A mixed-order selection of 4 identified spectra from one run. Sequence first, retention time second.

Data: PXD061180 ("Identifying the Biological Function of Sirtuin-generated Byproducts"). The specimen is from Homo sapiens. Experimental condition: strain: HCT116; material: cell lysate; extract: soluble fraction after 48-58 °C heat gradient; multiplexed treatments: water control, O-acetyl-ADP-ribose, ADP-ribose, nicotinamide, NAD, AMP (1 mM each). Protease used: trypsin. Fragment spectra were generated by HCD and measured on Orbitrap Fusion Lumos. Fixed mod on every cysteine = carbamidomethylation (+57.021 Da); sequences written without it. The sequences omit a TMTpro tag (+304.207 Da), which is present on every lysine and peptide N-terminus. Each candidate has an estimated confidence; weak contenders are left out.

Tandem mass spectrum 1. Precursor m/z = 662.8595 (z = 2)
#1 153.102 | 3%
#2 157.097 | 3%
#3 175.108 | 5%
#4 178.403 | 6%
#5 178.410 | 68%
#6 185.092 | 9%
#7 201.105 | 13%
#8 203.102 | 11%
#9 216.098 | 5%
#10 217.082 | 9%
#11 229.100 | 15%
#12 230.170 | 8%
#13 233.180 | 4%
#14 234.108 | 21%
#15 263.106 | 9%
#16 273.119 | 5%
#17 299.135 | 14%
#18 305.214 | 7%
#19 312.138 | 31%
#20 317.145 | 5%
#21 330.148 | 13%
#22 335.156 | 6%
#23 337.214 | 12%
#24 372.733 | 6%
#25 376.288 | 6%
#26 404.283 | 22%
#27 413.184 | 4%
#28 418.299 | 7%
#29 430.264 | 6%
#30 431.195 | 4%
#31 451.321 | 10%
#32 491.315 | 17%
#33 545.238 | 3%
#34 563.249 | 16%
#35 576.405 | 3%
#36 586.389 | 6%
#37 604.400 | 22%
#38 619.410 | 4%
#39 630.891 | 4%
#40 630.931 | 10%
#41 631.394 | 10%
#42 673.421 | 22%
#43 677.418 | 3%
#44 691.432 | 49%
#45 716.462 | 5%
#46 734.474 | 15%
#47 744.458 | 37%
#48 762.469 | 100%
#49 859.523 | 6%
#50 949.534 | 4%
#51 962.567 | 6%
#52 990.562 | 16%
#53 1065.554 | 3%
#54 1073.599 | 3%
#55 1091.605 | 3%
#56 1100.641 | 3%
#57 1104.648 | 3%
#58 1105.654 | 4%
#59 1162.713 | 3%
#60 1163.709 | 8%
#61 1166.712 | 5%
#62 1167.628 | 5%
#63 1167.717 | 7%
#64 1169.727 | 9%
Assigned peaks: TT-CO internal = 175.108 | TT-H2O internal = 185.092 | PM-CO internal = 201.105 | TT internal = 203.102 | y2-H2O = 216.098 | y2-NH3 = 217.082 | PM internal = 229.100 | y2 = 234.108 | cleaved tag = 305.214 | PMT-H2O internal = 312.138 | y3-H2O = 317.145 | PMT internal = 330.148 | y3 = 335.156 | a1 = 376.288 | b1 = 404.283 | PMTT internal = 431.195 | b2 = 491.315 | y5-H2O = 545.238 | y5 = 563.249 | a3 = 576.405 | b3-H2O = 586.389 | b3 = 604.400 | b4-H2O = 673.421 | b4 = 691.432 | a5 = 734.474 | b5-H2O = 744.458 | b5 = 762.469 | b6 = 859.523 | a7 = 962.567 | b7 = 990.562 | b8-H2O = 1073.599 | b8 = 1091.605
Possible sequences:
* VSLSAPMTTN - near certain, 99%
RT (min): 42.3

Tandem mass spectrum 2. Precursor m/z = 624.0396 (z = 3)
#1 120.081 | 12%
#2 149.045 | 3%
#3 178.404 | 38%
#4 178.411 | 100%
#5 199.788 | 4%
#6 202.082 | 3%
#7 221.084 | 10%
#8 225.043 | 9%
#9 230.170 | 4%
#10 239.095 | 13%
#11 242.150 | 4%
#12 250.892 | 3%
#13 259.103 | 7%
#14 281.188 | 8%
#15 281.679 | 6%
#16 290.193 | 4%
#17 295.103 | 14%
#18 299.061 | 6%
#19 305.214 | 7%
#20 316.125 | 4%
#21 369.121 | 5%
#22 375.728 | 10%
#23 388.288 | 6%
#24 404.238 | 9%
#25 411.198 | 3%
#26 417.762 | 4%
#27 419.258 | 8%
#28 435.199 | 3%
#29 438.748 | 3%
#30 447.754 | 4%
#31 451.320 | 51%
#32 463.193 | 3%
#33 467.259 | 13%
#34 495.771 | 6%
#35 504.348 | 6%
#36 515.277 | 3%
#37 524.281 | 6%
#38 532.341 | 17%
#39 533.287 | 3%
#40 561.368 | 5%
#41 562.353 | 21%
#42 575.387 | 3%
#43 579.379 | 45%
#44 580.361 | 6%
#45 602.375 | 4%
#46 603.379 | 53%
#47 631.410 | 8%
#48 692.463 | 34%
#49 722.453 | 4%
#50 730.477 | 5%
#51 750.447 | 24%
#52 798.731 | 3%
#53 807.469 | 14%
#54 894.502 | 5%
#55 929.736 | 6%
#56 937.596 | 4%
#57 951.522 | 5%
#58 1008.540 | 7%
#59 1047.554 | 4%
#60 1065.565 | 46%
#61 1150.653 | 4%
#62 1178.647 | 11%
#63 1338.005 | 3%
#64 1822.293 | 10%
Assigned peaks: immonium F = 120.081 | GSG internal = 202.082 | LQ internal = 242.150 | GSGG internal = 259.103 | y2-NH3++ = 281.679 | y2++ = 290.193 | cleaved tag = 305.214 | b1 = 419.258 | y1 = 451.320 | a2 = 504.348 | b2 = 532.341 | y2-H2O = 561.368 | y2-NH3 = 562.353 | a3 = 575.387 | y2 = 579.379 | b3 = 603.379 | y3 = 692.463 | a4 = 722.453 | b4 = 750.447 | b5 = 807.469 | b6 = 894.502 | b7 = 951.522 | b8 = 1008.540 | b9-H2O = 1047.554 | b9 = 1065.565 | a10 = 1150.653 | b10 = 1178.647
Possible sequences:
* NIAFGSGGGLLQK - near certain, 99%
RT (min): 64.2

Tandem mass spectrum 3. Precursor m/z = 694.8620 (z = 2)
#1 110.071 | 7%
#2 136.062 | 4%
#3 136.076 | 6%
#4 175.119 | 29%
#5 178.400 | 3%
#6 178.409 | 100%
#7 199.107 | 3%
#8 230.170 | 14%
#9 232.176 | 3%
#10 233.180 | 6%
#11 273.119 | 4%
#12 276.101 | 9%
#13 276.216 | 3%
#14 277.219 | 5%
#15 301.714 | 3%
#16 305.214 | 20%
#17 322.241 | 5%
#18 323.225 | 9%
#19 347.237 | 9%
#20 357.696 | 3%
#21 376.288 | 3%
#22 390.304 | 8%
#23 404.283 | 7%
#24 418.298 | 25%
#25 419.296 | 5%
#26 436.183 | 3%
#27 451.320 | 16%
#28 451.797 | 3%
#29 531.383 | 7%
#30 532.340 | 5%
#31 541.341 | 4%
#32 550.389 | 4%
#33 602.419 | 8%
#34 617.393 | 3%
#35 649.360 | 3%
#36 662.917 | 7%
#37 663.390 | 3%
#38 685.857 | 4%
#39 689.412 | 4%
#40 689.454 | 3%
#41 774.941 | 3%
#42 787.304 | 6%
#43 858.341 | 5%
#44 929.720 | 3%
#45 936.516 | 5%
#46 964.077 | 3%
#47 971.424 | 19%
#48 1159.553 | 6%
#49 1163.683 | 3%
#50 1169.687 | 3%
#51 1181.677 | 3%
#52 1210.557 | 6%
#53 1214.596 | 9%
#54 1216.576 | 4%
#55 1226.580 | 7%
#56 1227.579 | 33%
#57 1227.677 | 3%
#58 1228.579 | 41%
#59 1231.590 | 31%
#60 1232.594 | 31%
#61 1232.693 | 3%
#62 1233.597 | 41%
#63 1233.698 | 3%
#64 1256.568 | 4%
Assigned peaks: immonium Y = 136.076 | y1 = 175.119 | y2-NH3 = 273.119 | cleaved tag = 305.214 | a1 = 390.304 | b1 = 418.298 | y3-NH3 = 436.183 | b2 = 531.383 | b3 = 602.419 | precursor-H2O++ = 685.857 | b4 = 689.454 | y6 = 787.304 | y7 = 858.341 | b6 = 936.516 | y8 = 971.424 | b8 = 1214.596
Possible sequences:
* ILASCSYDR - near certain, 99%
RT (min): 20.5

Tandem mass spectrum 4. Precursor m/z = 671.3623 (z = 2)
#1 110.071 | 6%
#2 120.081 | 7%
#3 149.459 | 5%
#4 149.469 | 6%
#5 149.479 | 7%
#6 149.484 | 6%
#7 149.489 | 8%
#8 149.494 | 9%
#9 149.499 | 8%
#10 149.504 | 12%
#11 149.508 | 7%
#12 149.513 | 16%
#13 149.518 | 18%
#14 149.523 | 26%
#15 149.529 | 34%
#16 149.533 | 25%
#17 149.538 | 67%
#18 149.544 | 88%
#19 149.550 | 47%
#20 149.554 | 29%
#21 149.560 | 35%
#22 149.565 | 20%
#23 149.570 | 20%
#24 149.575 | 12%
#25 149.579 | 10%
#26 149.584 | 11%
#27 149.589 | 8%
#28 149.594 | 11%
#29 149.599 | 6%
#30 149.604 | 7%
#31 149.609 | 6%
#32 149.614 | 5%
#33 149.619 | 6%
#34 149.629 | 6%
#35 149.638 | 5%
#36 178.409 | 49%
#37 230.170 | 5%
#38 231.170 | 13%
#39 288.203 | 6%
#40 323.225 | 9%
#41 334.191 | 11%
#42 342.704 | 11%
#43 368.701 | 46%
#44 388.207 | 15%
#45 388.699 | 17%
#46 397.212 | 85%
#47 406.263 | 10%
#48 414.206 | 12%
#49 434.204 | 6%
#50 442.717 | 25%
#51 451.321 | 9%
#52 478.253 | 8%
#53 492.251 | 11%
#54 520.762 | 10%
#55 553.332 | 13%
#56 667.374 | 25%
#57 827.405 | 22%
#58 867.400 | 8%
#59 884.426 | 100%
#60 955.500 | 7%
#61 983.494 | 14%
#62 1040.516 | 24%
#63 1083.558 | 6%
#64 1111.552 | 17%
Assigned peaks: immonium F = 120.081 | y2 = 231.170 | b1 = 406.263 | b2 = 553.332 | b3 = 667.374 | b4 = 827.405 | b5-NH3 = 867.400 | b5 = 884.426 | a6 = 955.500 | b6 = 983.494 | b7 = 1040.516 | a8 = 1083.558 | b8 = 1111.552
Possible sequences:
* TFNCGVGAVL - near certain, 99%
RT (min): 64.4